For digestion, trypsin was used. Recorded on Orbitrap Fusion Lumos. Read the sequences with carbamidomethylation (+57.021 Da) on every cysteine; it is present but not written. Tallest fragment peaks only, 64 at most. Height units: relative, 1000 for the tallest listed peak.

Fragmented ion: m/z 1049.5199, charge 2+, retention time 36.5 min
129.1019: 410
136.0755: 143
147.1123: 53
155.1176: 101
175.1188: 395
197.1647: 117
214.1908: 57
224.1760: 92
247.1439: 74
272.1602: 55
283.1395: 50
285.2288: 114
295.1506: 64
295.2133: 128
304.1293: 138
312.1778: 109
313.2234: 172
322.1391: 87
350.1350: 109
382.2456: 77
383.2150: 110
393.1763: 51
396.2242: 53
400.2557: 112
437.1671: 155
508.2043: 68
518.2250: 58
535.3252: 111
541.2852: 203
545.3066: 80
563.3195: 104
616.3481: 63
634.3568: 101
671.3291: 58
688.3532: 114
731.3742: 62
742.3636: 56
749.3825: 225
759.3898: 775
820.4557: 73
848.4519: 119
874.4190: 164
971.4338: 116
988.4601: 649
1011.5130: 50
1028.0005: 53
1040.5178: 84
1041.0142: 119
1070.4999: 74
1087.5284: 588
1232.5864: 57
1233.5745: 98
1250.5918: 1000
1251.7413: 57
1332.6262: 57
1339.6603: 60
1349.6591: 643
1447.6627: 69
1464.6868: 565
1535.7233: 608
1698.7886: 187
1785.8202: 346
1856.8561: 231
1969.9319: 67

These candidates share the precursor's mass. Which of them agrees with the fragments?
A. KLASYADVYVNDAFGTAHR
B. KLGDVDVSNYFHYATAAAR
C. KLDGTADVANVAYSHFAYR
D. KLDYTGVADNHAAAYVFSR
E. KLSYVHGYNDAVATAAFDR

The answer is A.

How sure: 99%
Identified fragments: {"136.0755": "immonium Y", "175.1188": "y1", "214.1908": "a2", "224.1760": "b2-H2O", "272.1602": "int LAS", "285.2288": "a3", "295.1506": "y2-NH3", "295.2133": "b3-H2O", "304.1293": "int ASY-H2O", "312.1778": "y2", "313.2234": "b3", "322.1391": "int ASY", "350.1350": "int YAD", "382.2456": "b4-H2O", "383.2150": "y3", "393.1763": "int ASYA", "400.2557": "b4", "437.1671": "int SYAD", "535.3252": "a5", "541.2852": "y5", "545.3066": "b5-H2O", "563.3195": "b5", "616.3481": "b6-H2O", "634.3568": "b6", "671.3291": "y6-NH3", "688.3532": "y6", "731.3742": "b7-H2O", "742.3636": "y7-NH3", "749.3825": "b7", "759.3898": "y7", "820.4557": "a8", "848.4519": "b8", "874.4190": "y8", "971.4338": "y9-NH3", "988.4601": "y9", "1011.5130": "b9", "1040.5178": "parent-H2O^2+", "1041.0142": "parent-NH3^2+", "1070.4999": "y10-NH3", "1087.5284": "y10", "1232.5864": "y11-H2O", "1233.5745": "y11-NH3", "1250.5918": "y11", "1332.6262": "y12-NH3", "1339.6603": "b12", "1349.6591": "y12", "1447.6627": "y13-NH3", "1464.6868": "y13", "1535.7233": "y14", "1698.7886": "y15", "1785.8202": "y16", "1856.8561": "y17", "1969.9319": "y18"}